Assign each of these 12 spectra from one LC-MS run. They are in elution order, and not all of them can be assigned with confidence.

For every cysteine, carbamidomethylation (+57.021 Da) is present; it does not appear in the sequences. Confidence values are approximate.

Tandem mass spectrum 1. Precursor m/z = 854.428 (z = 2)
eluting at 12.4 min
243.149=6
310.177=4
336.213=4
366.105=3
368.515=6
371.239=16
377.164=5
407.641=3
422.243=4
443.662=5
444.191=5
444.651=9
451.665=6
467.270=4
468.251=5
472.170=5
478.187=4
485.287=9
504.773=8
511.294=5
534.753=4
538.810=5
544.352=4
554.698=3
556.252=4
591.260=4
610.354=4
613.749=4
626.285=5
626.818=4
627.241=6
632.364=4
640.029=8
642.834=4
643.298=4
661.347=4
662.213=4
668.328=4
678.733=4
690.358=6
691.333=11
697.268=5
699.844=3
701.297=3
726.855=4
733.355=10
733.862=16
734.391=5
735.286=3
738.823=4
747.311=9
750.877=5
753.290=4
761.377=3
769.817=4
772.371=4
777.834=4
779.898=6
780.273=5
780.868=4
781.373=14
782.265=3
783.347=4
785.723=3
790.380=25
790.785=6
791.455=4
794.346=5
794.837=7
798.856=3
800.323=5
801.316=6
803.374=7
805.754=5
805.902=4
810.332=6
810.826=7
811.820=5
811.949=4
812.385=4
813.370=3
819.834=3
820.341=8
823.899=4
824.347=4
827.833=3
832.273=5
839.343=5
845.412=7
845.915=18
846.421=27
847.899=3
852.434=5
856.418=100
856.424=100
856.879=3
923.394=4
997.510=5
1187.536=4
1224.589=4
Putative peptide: KNKNPETEQESLYK 95%
Matched peaks: 243.149 (b2); 310.177 (y2); 371.239 (b3); 467.270 (b4-H2O); 468.251 (b4-NH3); 485.287 (b4); 643.298 (b11^2+); 691.333 (b12-NH3^2+); 699.844 (b12^2+); 733.355 (y12^2+); 733.862 (y12^2+ iso1); 772.371 (b13-H2O^2+); 781.373 (b13^2+); 790.380 (y13^2+); 845.412 (p-H2O^2+); 845.915 (p-NH3^2+); 846.421 (p-NH3^2+ iso1)

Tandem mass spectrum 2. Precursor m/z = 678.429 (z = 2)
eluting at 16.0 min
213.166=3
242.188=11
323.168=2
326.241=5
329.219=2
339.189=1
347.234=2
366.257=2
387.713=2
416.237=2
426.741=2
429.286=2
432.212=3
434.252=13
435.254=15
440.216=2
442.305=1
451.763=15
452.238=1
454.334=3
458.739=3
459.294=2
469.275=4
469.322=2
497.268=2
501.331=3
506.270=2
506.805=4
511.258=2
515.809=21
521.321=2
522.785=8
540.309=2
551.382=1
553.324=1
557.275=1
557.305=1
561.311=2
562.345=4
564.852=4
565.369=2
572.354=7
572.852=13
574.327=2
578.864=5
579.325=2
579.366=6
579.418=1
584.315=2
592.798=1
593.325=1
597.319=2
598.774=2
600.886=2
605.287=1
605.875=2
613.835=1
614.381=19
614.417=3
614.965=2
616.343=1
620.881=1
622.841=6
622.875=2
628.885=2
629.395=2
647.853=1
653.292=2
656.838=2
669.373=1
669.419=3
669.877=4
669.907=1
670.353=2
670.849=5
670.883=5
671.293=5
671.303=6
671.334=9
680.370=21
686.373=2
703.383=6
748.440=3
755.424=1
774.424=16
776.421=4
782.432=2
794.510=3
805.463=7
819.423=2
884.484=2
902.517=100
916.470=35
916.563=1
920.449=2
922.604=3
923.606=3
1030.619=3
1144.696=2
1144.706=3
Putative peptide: KLVIQGRGLPFK 50%
Matched peaks: 242.188 (b2); 326.241 (internal-LVI); 451.763 (y8^2+); 454.334 (b4); 565.369 (b5-NH3); 614.381 (y11^2+); 669.419 (p-H2O^2+); 902.517 (y8)

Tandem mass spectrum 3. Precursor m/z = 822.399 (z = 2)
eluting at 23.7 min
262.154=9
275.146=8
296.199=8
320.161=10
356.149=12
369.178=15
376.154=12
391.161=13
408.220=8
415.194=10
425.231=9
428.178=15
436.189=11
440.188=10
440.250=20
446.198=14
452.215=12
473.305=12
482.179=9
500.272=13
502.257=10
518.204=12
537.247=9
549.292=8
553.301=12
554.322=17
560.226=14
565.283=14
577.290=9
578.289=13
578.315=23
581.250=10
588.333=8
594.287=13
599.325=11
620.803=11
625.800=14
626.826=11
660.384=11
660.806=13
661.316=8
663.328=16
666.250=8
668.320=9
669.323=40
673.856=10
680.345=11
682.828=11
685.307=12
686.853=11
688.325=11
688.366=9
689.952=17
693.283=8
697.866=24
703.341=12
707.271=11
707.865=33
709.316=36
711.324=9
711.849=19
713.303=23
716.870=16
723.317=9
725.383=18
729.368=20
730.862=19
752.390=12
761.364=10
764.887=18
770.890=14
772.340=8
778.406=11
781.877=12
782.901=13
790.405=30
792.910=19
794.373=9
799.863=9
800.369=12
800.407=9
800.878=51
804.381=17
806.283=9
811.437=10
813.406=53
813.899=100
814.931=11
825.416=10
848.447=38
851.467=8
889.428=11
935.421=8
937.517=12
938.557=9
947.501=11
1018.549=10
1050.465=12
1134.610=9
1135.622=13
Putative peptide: DASTANM[Oxidation]LVFSTDKK 90%
Matched peaks: 428.178 (b5-H2O); 560.226 (b6); 578.315 (y5); 707.271 (b7); 725.383 (y6); 729.368 (y13^2+); 764.887 (y14^2+); 790.405 (p-CH4SO^2+); 1134.610 (y10-CH4SO)

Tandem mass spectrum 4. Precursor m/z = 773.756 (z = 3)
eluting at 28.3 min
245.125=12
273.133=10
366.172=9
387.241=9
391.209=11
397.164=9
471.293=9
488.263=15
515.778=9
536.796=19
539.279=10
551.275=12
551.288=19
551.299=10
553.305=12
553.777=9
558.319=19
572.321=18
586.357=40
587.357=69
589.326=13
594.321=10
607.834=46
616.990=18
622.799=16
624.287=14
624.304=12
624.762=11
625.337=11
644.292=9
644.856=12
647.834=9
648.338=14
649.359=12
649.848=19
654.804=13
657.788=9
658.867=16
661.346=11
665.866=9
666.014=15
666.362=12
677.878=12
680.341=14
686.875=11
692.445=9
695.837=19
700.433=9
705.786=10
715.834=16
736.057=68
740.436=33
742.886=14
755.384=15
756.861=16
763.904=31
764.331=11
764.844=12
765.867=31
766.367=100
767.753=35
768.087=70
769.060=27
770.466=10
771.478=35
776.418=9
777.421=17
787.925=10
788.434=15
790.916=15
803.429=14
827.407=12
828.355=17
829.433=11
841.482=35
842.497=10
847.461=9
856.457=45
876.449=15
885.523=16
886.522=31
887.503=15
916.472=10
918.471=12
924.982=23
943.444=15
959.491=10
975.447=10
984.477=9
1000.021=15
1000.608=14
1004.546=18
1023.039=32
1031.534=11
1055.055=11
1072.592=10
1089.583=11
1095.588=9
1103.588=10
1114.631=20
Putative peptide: LPLFHHLDVAATYTPRPDKK 99%
Matched peaks: 471.293 (b4); 536.796 (b9^2+); 553.305 (y9^2+); 572.321 (b10^2+); 607.834 (b11^2+); 649.359 (b12-H2O^2+); 666.014 (y17^3+); 736.057 (y19^3+); 740.436 (y6); 767.753 (p-H2O^3+); 768.087 (p-NH3^3+); 787.925 (y14^2+); 841.482 (y7); 847.461 (y15-H2O^2+); 856.457 (y15^2+); 916.472 (y16-NH3^2+); 924.982 (y16^2+); 1004.546 (y8); 1023.039 (b18^2+); 1055.055 (y18^2+); 1072.592 (b9); 1103.588 (y19^2+)

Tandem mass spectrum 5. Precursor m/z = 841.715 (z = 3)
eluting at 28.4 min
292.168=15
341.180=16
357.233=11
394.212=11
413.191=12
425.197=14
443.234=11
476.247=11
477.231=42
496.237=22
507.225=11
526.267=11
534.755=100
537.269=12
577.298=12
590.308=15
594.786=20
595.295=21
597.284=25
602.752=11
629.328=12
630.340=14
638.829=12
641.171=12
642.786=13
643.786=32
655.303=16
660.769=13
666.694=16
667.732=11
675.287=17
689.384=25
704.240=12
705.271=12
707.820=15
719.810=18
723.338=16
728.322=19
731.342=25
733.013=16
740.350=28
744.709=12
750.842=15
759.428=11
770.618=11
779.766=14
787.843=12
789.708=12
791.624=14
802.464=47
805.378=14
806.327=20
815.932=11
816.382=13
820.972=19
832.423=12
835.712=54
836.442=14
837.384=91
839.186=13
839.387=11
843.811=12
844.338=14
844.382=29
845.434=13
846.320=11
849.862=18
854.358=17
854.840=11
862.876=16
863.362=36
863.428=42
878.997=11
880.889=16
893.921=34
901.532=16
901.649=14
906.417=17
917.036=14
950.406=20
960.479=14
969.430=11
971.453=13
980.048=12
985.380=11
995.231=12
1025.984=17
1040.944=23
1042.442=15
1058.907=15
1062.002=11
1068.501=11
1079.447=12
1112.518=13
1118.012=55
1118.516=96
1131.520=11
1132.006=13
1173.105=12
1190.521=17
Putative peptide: KGGSIADYAFNDSEPDKMTAYDK 99%
Matched peaks: 341.180 (internal-PDK); 425.197 (y3); 477.231 (y8-H2O^2+); 496.237 (y4); 534.755 (y9^2+); 597.284 (y5); 629.328 (b7); 642.786 (y11^2+); 719.810 (b14-NH3^2+); 728.322 (y6); 835.712 (p-H2O^3+); 839.387 (y7-NH3); 863.428 (b9); 971.453 (y8); 1040.944 (y18^2+); 1068.501 (y9); 1131.520 (b21^2+); 1132.006 (y20-H2O^2+)

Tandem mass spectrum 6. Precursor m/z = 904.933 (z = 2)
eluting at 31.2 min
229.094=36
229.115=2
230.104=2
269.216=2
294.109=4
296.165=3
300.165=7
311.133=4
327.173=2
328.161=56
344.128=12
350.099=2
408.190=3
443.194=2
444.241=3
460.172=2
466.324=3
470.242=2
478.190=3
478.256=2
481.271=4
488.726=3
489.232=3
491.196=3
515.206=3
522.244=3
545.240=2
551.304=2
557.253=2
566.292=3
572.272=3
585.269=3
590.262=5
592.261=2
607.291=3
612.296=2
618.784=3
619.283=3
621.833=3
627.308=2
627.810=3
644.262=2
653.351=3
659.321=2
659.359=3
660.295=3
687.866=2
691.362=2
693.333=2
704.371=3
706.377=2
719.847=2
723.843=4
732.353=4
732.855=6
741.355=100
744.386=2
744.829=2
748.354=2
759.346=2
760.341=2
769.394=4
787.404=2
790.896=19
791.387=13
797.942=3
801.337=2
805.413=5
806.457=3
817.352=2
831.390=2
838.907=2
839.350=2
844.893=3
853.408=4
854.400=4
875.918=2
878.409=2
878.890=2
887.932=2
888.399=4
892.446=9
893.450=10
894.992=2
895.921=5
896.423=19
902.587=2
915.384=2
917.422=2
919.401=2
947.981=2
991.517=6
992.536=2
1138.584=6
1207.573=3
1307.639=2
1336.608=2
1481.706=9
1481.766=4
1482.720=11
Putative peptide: NNVPMDFVSTHTYGVK 99%
Matched peaks: 229.094 (b2); 300.165 (a3); 311.133 (b3-NH3); 328.161 (b3); 344.128 (internal-PMD); 408.190 (b4-NH3); 443.194 (internal-VPMD); 491.196 (internal-PMDF); 590.262 (internal-PMDFV); 627.308 (y11^2+); 627.810 (y11^2+ iso1); 704.371 (y6); 732.353 (y13-H2O^2+); 732.855 (y13-H2O^2+ iso1); 741.355 (y13^2+); 744.829 (b13-H2O^2+); 787.404 (y7-H2O); 790.896 (y14^2+); 805.413 (y7); 838.907 (y15-H2O^2+); 892.446 (y8); 893.450 (y8 iso1); 895.921 (p-H2O^2+); 896.423 (p-NH3^2+); 917.422 (b8); 991.517 (y9); 1138.584 (y10); 1481.706 (y13); 1482.720 (y13 iso1)

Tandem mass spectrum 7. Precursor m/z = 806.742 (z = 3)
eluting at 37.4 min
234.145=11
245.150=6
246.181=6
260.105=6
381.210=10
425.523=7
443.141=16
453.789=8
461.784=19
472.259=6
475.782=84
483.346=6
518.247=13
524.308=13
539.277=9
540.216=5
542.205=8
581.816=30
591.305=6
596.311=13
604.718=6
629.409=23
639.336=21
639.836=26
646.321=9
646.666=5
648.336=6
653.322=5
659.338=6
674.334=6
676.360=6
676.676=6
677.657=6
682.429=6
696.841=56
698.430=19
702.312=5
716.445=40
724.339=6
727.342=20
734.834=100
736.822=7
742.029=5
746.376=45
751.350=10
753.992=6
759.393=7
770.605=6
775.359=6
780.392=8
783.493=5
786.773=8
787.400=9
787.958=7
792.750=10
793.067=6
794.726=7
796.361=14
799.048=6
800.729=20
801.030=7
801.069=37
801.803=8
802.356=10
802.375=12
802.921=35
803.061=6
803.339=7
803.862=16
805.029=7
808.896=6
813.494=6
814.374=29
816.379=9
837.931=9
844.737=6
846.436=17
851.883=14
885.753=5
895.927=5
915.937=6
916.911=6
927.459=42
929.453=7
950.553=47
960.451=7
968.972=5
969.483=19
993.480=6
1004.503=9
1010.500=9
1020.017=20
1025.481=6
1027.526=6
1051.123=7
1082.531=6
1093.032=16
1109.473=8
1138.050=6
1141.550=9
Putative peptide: RVILFSPHPDDDVISMGGTFSK 99%
Matched peaks: 234.145 (y2); 381.210 (y3); 443.141 (internal-PDDD); 475.782 (b8^2+); 524.308 (b9^2+); 539.277 (y5); 542.205 (internal-PDDDV); 581.816 (b10^2+); 596.311 (y6); 629.409 (b5); 639.336 (b11^2+); 639.836 (b11^2+ iso1); 696.841 (b12^2+); 698.430 (b6-H2O); 716.445 (b6); 727.342 (y7); 734.834 (y14^2+); 746.376 (b13^2+); 796.361 (y8-H2O); 800.729 (p-H2O^3+); 801.069 (p-NH3^3+); 802.921 (b14^2+); 813.494 (b7); 814.374 (y8); 837.931 (b15-NH3^2+); 846.436 (b15^2+); 851.883 (y16^2+); 927.459 (y9); 950.553 (b8); 960.451 (b18-NH3^2+); 968.972 (b18^2+); 1010.500 (b19-H2O^2+); 1025.481 (y19^2+); 1093.032 (b20^2+); 1141.550 (y11)

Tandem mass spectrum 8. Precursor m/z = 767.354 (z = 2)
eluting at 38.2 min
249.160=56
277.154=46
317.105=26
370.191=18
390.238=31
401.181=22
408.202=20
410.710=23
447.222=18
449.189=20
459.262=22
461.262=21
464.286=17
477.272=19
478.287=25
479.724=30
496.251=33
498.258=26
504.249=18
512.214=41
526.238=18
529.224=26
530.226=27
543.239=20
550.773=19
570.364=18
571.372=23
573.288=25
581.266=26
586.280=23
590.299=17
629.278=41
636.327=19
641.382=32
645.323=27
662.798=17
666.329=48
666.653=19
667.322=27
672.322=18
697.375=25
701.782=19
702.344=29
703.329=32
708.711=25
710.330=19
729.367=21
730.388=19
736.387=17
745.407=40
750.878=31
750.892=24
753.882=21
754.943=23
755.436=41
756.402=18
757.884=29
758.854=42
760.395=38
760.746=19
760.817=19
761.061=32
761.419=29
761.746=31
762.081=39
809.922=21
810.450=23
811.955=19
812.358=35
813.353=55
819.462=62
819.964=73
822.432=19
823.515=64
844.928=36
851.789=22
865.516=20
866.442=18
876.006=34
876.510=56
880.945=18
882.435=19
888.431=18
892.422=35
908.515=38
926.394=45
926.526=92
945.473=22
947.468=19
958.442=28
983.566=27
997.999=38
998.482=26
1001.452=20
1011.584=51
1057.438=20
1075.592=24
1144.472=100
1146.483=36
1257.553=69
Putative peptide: YLISMNSNDWYK 99%
Matched peaks: 249.160 (a2); 277.154 (b2); 390.238 (b3); 459.262 (b4-H2O); 477.272 (b4); 496.251 (y3); 529.224 (y8^2+); 590.299 (b5-H2O); 629.278 (y10^2+); 812.358 (y6); 926.394 (y7); 1057.438 (y8); 1144.472 (y9); 1257.553 (y10)

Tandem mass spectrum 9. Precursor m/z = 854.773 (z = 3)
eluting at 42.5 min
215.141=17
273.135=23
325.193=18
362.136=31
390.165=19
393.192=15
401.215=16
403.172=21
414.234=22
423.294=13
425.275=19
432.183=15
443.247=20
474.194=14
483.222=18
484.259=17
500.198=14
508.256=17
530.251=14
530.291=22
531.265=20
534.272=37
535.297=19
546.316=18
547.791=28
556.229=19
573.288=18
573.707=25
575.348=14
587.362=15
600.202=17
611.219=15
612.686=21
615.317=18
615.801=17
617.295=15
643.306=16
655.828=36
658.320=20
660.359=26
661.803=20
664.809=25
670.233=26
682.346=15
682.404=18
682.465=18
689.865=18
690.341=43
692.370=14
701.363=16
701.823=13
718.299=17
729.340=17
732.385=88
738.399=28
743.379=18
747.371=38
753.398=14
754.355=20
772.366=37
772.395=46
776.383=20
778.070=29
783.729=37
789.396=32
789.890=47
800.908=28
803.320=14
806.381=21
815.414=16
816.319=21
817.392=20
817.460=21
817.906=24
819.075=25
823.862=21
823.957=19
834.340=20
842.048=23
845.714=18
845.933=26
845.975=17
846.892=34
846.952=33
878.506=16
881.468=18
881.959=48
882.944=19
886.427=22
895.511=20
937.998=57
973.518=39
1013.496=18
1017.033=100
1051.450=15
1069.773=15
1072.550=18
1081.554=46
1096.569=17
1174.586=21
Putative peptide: TLWESALALDPNLKPDDLYYPK 90%
Matched peaks: 215.141 (b2); 401.215 (b3); 530.251 (b4); 617.295 (b5); 789.396 (y13^2+); 845.933 (y14^2+); 881.468 (y15^2+); 937.998 (y16^2+); 973.518 (y17^2+); 1017.033 (y18^2+); 1072.550 (y19-H2O^2+); 1081.554 (y19^2+); 1174.586 (y20^2+)

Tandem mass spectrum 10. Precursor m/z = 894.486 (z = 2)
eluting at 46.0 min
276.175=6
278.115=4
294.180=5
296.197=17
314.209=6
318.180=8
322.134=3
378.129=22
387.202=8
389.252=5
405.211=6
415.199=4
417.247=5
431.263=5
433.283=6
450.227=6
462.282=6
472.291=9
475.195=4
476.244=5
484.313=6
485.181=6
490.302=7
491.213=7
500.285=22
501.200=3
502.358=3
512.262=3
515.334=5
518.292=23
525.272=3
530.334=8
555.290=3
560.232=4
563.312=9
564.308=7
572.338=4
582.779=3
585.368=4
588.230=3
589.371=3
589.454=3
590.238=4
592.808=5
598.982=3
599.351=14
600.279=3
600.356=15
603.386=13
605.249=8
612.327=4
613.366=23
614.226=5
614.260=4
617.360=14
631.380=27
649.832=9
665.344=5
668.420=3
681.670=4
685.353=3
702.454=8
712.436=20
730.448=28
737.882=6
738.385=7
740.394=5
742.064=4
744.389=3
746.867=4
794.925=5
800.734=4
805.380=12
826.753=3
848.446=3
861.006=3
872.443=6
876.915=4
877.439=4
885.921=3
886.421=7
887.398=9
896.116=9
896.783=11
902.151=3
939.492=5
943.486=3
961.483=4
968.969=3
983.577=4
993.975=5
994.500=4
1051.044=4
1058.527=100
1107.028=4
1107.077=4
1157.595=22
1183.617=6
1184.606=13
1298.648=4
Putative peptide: LSIFGIVPGVSYNFKF 99%
Matched peaks: 294.180 (y2); 296.197 (b3-H2O); 314.209 (b3); 318.180 (internal-IFG); 405.211 (internal-SIFG); 417.247 (internal-FGIV); 431.263 (internal-IFGI); 490.302 (a5); 500.285 (b5-H2O); 518.292 (b5); 555.290 (y4); 603.386 (a6); 613.366 (b6-H2O); 631.380 (b6); 702.454 (a7); 712.436 (b7-H2O); 730.448 (b7); 737.882 (y13^2+); 738.385 (y13^2+ iso1); 805.380 (y6); 943.486 (y8-H2O); 961.483 (y8); 983.577 (b10); 1058.527 (y9); 1157.595 (y10)
Likely interfering peptide: DFDINPFNYVLSTSR [z=2] - 378.129 (b3); 450.227 (y4); 491.213 (b4); 563.312 (y5)

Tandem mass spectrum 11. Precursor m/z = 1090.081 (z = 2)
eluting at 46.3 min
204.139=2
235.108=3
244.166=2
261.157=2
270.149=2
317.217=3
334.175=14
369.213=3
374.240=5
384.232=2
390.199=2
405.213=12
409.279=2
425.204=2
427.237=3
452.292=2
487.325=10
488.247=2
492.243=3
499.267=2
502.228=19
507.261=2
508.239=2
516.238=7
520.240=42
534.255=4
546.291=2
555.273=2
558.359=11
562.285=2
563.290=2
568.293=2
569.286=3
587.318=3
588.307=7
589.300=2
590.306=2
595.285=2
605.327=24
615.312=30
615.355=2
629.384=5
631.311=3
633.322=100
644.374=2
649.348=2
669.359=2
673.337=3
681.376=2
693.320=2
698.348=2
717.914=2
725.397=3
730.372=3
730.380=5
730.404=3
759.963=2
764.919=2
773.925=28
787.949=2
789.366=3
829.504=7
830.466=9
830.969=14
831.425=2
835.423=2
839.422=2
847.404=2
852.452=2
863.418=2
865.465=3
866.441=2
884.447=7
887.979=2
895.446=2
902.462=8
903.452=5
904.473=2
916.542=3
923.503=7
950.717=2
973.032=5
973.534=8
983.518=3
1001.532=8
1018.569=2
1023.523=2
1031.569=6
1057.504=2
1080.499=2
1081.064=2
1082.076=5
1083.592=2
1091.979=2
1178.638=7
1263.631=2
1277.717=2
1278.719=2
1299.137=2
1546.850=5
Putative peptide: SFVADLPTAVFDSSLAAGILGK 98%
Matched peaks: 235.108 (b2); 317.217 (y3); 334.175 (b3); 369.213 (internal-PTAV); 405.213 (b4); 487.325 (y5); 492.243 (a5); 502.228 (b5-H2O); 520.240 (b5); 558.359 (y6); 605.327 (a6); 615.312 (b6-H2O); 631.311 (internal-PTAVFD); 633.322 (b6); 725.397 (y15^2+); 730.380 (b7); 764.919 (y16-H2O^2+); 773.925 (y16^2+); 829.504 (y9); 830.466 (y17^2+); 830.969 (y17^2+ iso1); 831.425 (b8); 884.447 (b9-H2O); 887.979 (y18^2+); 902.462 (b9); 916.542 (y10); 923.503 (y19^2+); 973.032 (y20^2+); 973.534 (a10); 983.518 (b10-H2O); 1001.532 (b10); 1031.569 (y11); 1081.064 (p-H2O^2+); 1178.638 (y12); 1263.631 (b12); 1277.717 (y13); 1278.719 (y13 iso1); 1546.850 (y16)

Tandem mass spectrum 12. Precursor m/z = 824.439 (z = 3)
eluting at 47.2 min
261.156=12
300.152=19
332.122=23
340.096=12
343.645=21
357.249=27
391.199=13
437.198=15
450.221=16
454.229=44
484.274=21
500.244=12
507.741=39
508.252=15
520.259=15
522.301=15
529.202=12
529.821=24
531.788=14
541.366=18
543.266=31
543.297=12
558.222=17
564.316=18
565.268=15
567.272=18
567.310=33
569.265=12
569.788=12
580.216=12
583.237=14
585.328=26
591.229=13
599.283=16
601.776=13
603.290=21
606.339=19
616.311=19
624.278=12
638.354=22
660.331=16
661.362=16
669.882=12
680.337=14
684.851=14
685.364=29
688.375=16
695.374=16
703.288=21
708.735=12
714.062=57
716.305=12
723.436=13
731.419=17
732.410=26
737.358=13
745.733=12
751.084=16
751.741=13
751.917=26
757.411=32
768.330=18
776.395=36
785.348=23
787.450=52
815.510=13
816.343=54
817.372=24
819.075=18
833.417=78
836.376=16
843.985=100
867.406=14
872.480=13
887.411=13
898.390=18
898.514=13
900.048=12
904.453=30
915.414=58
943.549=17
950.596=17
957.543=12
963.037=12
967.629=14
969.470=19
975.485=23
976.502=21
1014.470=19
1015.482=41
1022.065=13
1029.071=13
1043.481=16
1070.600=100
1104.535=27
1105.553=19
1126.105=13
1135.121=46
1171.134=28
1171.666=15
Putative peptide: MAEPENIIAFLEADLESKLPLK 90%
Matched peaks: 300.152 (internal-ADL); 332.122 (b3); 357.249 (y3); 454.229 (internal-PENI); 558.222 (b5); 567.310 (internal-PENII); 638.354 (internal-PENIIA); 669.882 (y12-NH3^2+); 714.062 (y19^3+); 751.917 (y13^2+); 768.330 (b7-NH3); 785.348 (b7); 787.450 (y14^2+); 843.985 (y15^2+); 957.543 (y17^2+); 969.470 (b9); 1022.065 (y18^2+); 1070.600 (y19^2+); 1126.105 (y20-H2O^2+); 1135.121 (y20^2+)

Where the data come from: The biological material was derived from Flavobacterium sp. F52. Conditions of this sample: strain: DSM2064 (UW101); material: whole cells; medium: minimal A medium with xyloglucan. The proteins had been digested by trypsin. Recorded on Orbitrap Fusion.